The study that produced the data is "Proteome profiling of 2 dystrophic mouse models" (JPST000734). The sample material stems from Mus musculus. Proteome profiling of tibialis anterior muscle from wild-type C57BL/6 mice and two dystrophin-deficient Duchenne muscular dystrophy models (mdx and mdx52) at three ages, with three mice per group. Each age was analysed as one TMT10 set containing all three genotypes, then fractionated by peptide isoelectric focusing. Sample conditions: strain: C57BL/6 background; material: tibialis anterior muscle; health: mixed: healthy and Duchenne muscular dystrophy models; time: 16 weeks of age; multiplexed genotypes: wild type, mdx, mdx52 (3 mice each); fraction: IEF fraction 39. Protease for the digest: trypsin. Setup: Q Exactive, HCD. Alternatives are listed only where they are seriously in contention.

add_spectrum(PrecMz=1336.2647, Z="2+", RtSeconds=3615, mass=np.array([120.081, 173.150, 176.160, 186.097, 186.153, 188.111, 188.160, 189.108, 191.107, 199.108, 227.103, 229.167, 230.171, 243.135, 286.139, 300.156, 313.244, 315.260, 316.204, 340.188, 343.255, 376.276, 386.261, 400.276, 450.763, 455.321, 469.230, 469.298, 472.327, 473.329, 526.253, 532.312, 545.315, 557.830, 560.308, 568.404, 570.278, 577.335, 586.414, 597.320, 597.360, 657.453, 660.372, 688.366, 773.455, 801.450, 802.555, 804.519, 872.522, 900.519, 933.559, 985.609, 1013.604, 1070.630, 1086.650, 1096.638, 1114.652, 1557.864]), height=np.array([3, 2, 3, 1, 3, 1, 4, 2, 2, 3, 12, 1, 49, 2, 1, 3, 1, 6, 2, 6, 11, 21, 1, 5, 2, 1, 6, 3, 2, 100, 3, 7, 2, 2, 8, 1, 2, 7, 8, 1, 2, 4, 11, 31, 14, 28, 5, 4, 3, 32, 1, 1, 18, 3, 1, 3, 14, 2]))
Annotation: 376.276 y1, 473.329 y2, 586.414 y3, 657.453 y4, 804.519 y5, 933.559 y6, 1557.864 y12, 343.255 b1, 400.276 b2, 560.308 b3, 688.366 b4, 801.450 b5, 900.519 b6, 1013.604 b7, 1114.652 b8, 455.321 y2-H2O, 568.404 y3-H2O, 1096.638 b8-H2O, 315.260 a1, 532.312 a3, 660.372 a4, 773.455 a5, 872.522 a6, 985.609 a7, 1086.650 a8, 199.108 TP internal, 227.103 PE internal, 243.135 EL internal, 286.139 EGV internal, 300.156 LEG internal, 340.188 PEL internal, 469.230 PELE internal, 526.253 PELEG internal, 120.081 imm(F), 230.171 whole tag
Ranked matches:
* (+229.16)-LGC(+57.02)QIVLTPELEGVEFALPK(+229.16)	0.99
Mods: a TMT 6/10/11-plex tag on the N-terminus, carbamidomethylation on C3 and a TMT 6/10/11-plex tag on K20
Formula: C117[13C]8H205N25[15N]2O34S
Theoretical neutral mass: 2670.5072 Da
Mass error: +2.9 ppm
Cleavages seen: 14 of 19
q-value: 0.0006
Stretches of unproven order: P9-V14